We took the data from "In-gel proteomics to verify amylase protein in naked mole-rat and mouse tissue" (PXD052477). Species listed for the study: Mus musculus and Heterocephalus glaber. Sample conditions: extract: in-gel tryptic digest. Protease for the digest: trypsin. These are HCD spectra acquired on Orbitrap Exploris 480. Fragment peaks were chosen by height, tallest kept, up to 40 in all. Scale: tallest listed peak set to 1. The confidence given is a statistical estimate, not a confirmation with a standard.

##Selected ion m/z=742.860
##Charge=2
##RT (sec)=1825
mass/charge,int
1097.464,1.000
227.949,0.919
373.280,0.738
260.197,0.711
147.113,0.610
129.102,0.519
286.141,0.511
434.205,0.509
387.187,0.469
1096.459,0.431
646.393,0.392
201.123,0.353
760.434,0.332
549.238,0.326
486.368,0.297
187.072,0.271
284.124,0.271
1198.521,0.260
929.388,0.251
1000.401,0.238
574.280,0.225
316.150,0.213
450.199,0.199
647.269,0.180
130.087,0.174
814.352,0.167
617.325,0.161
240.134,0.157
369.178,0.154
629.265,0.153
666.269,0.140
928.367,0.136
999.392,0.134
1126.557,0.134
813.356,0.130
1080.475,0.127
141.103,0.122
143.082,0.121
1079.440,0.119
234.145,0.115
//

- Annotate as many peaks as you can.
  373.280 = y3, 260.197 = y2, 147.113 = y1, 129.102 = y1-H2O, 646.393 = y5, 760.434 = y6, 486.368 = y4, 574.280 = b6, 130.087 = y1-NH3, 1126.557 = y9, 143.082 = b2

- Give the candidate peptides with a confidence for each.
  AASEKSC[Trioxidation]NC[Carbamidomethyl]LLLK
Estimated confidence: strong, 85%